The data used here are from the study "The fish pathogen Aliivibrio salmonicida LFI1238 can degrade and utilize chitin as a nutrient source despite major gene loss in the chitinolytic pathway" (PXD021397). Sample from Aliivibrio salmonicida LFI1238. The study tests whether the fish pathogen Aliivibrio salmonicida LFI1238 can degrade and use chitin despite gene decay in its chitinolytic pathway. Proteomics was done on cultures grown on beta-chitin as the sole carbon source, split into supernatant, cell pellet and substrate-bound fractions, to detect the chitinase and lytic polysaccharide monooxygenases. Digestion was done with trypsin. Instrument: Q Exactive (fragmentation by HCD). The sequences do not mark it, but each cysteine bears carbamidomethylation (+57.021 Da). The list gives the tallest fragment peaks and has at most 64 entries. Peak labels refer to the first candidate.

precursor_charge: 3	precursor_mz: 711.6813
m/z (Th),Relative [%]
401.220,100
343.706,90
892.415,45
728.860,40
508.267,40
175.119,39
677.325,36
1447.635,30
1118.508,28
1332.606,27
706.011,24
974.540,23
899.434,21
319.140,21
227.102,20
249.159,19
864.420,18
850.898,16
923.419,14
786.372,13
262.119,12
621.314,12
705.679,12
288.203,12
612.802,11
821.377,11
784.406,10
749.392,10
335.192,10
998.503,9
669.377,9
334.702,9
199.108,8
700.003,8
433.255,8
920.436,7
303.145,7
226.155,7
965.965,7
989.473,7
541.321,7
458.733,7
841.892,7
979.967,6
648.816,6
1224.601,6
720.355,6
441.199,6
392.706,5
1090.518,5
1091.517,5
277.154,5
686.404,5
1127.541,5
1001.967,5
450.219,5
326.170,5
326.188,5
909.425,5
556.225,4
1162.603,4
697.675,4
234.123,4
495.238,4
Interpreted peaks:
y1	175.12
y2	288.20
y5	686.40
y5 2+	343.71
y6 2+	401.22
y7 2+	458.73
y8 2+	508.27
y10 2+	621.31
y13 2+	728.86
y14 2+	786.37
y15 2+	850.90
b2	277.15
b3	433.26
b5	677.33
b7	821.38
b8	892.42
b9	989.47
b9 2+	495.24
b10	1118.51
b12	1332.61
b13	1447.64
b16 2+	923.42
b17 2+	979.97
y4-NH3	541.32
y5-NH3	669.38
y5-NH3 2+	335.19
y6-NH3	784.41
y6-NH3 2+	392.71
y7-NH3	899.43
y7-NH3 2+	450.22
y8-NH3	998.50
y9-NH3	1127.54
y10-NH3	1224.60
y10-NH3 2+	612.80
y15-H2O 2+	841.89
y16-NH3 2+	920.44
y17-NH3 2+	1001.97
a2	249.16
a8	864.42
a10	1090.52
precursor-H2O 3+	705.68
precursor-NH3 3+	706.01
int PE-CO	199.11
int PE	227.10
int PEV	326.17
int PEVD	441.20
int PEVDD	556.23
a10 isotope	1091.52
Top candidate: LYREDGSAPEVDDQNRLR (secure, 99%)
Molecular formula: C88H141N29O33
Monoisotopic mass: 2132.0247 Da
Precursor mass error: -1.2 ppm
Intensity explained: 86%
Bond coverage: 13 of 17
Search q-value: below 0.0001
Protein match: Enoyl-[acyl-carrier-protein] reductase [NADH] (fabV, B6EHQ2)
Species: Aliivibrio salmonicida
Neutral mass: 2132.022 Da
Residues whose order the peaks leave open: L1-Y2, G6-S7, Q14-R16